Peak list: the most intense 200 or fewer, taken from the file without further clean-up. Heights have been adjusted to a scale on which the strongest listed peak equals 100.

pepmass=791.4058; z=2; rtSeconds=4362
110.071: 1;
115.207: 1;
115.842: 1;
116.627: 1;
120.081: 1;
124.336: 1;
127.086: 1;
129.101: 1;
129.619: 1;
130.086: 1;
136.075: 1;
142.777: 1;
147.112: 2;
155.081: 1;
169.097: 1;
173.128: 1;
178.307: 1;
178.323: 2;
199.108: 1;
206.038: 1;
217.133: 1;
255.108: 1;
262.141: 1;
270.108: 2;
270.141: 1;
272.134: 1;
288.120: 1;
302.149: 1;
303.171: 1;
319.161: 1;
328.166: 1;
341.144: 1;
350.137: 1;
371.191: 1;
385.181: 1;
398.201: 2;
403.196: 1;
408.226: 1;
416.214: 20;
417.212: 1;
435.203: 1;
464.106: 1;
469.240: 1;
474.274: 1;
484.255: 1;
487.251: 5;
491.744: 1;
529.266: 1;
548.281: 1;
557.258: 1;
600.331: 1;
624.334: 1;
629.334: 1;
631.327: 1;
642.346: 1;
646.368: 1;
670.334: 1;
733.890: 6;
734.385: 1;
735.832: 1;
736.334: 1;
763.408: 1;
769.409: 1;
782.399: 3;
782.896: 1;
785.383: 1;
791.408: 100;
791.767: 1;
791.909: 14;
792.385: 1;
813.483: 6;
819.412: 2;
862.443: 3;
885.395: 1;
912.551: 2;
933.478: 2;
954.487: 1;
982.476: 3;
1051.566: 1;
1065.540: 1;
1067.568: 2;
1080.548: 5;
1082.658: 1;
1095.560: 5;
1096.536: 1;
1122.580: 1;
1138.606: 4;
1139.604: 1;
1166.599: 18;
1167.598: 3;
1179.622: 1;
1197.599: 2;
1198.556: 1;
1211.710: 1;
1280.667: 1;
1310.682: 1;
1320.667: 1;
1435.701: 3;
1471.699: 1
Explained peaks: 147.112 -> y1; 262.141 -> y2; 319.161 -> y3; 416.214 -> y4; 487.251 -> y5; 600.331 -> y6; 763.408 -> y7; 1197.599 -> y10; 1310.682 -> y11; 733.890 -> y12++; 272.134 -> b2; 629.334 -> b5; 819.412 -> b6; 982.476 -> b7; 491.744 -> b7++; 1095.560 -> b8; 548.281 -> b8++; 1166.599 -> b9; 1320.667 -> b11; 1435.701 -> b12; 129.101 -> y1-H2O; 130.086 -> y1-NH3; 398.201 -> y4-H2O; 469.240 -> y5-H2O; 255.108 -> b2-NH3; 954.487 -> a7; 1067.568 -> a8; 1138.606 -> a9; 782.399 -> p-H2O++; 791.408 -> p++; 127.086 -> internal-PG-CO; 155.081 -> internal-PG; 169.097 -> internal-AP; 270.108 -> internal-PGD; 341.144 -> internal-APGD; 435.203 -> internal-PFW[Trp->Kynurenin]; 120.081 -> F immonium; 136.075 -> Y immonium; 782.896 -> p-H2O++ isotope; 791.909 -> p++ isotope; 1139.604 -> a9 isotope; 1167.598 -> b9 isotope
Possible peptides:
1) DRIPFW[Trp->Kynurenin]YIAPGDK	85%
2) other	15%
Mods: oxidation to kynurenine on W6
Calculated mass: 1580.7987 Da
Precursor mass error: -1.1 ppm
Share of listed intensity explained: 80%
Stretches of unproven order: P4-F5

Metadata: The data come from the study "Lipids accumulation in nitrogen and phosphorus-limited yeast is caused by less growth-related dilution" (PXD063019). The study covers Yarrowia lipolytica and Rhodotorula toruloides. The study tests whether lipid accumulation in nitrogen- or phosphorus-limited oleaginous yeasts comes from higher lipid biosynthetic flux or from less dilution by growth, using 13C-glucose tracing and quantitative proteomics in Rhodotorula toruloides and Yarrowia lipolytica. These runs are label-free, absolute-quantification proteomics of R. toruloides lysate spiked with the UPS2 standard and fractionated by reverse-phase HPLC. Experimental condition: strain: IFO0880; material: cells; method: label-free data-dependent acquisition, Orbitrap Fusion Lumos. Enzyme used for proteolysis: trypsin. MS2 fragmentation method: HCD.